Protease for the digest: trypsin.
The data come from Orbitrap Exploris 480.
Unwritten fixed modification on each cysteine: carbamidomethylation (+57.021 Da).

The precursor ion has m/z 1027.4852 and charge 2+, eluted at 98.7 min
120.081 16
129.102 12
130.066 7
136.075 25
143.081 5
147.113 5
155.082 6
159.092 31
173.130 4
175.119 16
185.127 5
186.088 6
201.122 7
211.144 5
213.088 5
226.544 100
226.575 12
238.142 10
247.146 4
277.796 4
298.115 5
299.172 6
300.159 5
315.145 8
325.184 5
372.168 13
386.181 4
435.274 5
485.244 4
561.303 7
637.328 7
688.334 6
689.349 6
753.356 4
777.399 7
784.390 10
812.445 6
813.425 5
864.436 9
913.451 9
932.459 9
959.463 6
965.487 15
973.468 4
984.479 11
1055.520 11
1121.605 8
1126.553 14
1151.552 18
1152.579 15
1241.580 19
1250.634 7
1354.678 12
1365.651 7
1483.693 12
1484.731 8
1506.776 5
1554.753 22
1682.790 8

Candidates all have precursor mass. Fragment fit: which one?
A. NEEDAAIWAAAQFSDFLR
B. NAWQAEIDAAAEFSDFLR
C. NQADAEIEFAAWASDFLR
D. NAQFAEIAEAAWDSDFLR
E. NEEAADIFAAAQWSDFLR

Option B: NAWQAEIDAAAEFSDFLR.

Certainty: 99%
Matched peaks: 175.119: y1+; 435.274: y3+; 637.328: y5+; 784.390: y6+; 913.451: y7+; 984.479: y8+; 1055.520: y9+; 1126.553: y10+; 1241.580: y11+; 1354.678: y12+; 1483.693: y13+; 1554.753: y14+; 1682.790: y15+; 186.088: b2+; 372.168: b3+; 300.159: internal-IDA; 386.181: internal-AWQ; 120.081: immonium F; 159.092: immonium W